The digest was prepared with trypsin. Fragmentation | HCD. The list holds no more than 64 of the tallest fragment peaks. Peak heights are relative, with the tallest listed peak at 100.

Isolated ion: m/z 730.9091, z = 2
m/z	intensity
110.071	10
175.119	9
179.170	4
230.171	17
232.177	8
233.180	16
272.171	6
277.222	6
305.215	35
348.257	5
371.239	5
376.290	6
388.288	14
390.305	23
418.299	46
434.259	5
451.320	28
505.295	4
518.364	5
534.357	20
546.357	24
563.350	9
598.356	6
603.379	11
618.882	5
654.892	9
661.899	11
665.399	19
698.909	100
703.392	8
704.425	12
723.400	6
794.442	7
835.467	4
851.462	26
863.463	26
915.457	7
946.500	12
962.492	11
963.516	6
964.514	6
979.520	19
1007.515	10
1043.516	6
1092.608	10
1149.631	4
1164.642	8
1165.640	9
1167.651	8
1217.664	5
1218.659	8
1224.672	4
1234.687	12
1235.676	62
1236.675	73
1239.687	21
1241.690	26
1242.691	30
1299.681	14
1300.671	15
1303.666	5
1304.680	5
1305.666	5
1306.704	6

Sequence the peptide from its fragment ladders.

For precursor m/z 730.9091 and charge 2+: neutral mass 1459.804 Da.

y series | from C-terminus | start H2O + H+ (19.018):
y1 451.320: +432.302 = K(+304.21)
y2 598.356: +147.036 = M(+15.99)
y(n) 915.457: +317.101 = perhaps M + W (order unknown)
y(n) 1043.516: +128.059 = Q
From the end of the y ladder to the whole peptide (MH+): 417.29 = L/I with the terminal +304.21

The b ions, taken from the N-terminus, build up from a proton (1.007):
b1 418.299: +417.292 = L/I with the terminal +304.21
b2 546.357: +128.058 = Q
b3 603.379: +57.022 = G
b5 863.463: +260.084 = perhaps E + M (order unknown)
End of the b ladder to MH+ - H2O: 579.34 = perhaps K(+304.21) + M(+15.99) (order unknown)

That gives [+304.2071]-LQG<gap 260.084>M[+15.9949]K[+304.2071]; these steps do not settle the rest. Mass does not tell L from I, so L stands for either.

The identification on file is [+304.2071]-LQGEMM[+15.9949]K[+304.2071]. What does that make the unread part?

260.084 = EM (calculated 260.083)
Total: 1459.802 Da calculated, 1459.804 Da from the precursor.

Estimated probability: 0.98
Peak assignments:
- prec-64^2+, 698.909
- b1, 418.299
- whole tag, 305.215
- y1, 451.320
- y5-64, 851.462
- b5, 863.463
- b2, 546.357
- a1, 390.305
- y2-64, 534.357
- y3-64, 665.399
- y6-64, 979.520
- b6-64, 946.500
- b3, 603.379
- y5, 915.457
- y4-64, 794.442
- y2, 598.356
- y6, 1043.516
- a2, 518.364
- a5, 835.467